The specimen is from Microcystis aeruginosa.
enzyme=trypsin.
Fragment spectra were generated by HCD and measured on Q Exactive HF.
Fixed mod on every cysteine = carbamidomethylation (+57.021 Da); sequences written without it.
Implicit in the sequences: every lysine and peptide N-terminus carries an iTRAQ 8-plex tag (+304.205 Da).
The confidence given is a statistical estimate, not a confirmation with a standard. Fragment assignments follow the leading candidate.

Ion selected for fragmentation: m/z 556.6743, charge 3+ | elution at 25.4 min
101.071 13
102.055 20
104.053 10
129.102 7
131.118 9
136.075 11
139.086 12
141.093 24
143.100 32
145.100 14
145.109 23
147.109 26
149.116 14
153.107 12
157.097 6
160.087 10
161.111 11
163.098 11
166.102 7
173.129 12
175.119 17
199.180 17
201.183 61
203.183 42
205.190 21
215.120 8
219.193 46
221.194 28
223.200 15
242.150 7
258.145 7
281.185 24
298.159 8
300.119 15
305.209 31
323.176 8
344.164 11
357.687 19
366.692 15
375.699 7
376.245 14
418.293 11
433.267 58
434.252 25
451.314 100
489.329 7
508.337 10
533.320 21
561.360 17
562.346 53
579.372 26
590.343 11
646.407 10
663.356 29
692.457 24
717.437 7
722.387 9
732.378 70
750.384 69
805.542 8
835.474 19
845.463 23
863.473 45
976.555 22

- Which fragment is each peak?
  * 451.314 = y1 +K
* 579.372 = y2 +Q
* 692.457 = y3 +L
* 805.542 = y4 +L
* 433.267 = b1 +Q
* 663.356 = b3 +TE
* 750.384 = b4 +S
* 863.473 = b5 +I
* 976.555 = b6 +L
* 561.360 = y2-H2O
* 562.346 = y2-NH3
* 732.378 = b4-H2O
* 845.463 = b5-H2O
* 835.474 = a5
* 101.071 = imm Q
* 102.055 = imm E
* 305.209 = whole tag

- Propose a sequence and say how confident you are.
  {"QTESILLQK": "99%"}

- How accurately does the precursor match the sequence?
  Calculated m/z 556.6766 implies an error of -4.1 ppm.

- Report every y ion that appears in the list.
  y1, y2, y3 and y4.

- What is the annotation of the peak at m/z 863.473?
  The peak at m/z 863.473 is assigned to b5, which represents the first 5 residues (QTESI), charge 1+.